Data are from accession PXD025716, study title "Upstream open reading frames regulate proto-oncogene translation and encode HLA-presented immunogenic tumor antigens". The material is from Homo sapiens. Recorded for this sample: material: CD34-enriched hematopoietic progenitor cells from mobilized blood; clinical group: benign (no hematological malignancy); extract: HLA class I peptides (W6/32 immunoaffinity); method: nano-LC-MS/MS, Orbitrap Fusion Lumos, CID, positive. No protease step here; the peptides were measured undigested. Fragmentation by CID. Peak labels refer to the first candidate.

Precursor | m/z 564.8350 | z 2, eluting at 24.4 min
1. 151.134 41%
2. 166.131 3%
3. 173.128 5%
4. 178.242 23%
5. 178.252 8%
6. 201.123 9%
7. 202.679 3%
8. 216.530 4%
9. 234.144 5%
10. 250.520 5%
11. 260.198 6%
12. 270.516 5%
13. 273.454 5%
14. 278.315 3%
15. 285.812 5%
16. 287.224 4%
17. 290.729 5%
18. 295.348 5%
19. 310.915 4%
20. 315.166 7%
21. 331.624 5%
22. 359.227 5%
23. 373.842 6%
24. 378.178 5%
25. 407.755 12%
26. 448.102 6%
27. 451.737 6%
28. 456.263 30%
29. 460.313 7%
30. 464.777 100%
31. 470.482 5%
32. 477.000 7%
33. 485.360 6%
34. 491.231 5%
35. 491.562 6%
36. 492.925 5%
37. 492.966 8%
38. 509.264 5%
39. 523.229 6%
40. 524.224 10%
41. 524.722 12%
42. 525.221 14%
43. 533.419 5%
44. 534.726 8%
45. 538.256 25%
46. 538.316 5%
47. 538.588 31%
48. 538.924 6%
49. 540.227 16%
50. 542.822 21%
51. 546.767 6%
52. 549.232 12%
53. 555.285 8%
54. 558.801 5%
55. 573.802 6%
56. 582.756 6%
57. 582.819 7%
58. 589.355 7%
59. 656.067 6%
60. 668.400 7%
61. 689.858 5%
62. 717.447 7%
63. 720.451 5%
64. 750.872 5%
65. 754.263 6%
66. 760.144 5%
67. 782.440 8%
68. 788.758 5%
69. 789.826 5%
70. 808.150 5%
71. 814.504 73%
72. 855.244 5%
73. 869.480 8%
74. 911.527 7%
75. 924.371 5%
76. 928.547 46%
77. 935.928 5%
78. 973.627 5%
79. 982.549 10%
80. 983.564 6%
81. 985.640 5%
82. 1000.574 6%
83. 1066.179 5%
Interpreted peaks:
260.198 y2+
460.313 y4+
589.355 y5+
717.447 y6+
359.227 y6++
814.504 y7+
407.755 y7++
928.547 y8+
464.777 y8++
201.123 b2+
315.166 b3+
869.480 b8+
982.549 b9+
911.527 y8-NH3+
456.263 y8-NH3++
173.128 a2+
668.400 PKESIL internal
Best hit: TVNPKESILK - 99%
Elemental formula: C50H89N13O16 | Calculated monoisotopic mass: 1127.6550 Da | Precursor mass error: +0.4 ppm | Matched intensity: 40% | Protein match: Retinoblastoma-associated protein (RB1, P06400) | Protein positions: 408-417 | Species: Homo sapiens | Measured neutral mass: 1127.655 Da | Stretches of unproven order: T1-V2, S7-I8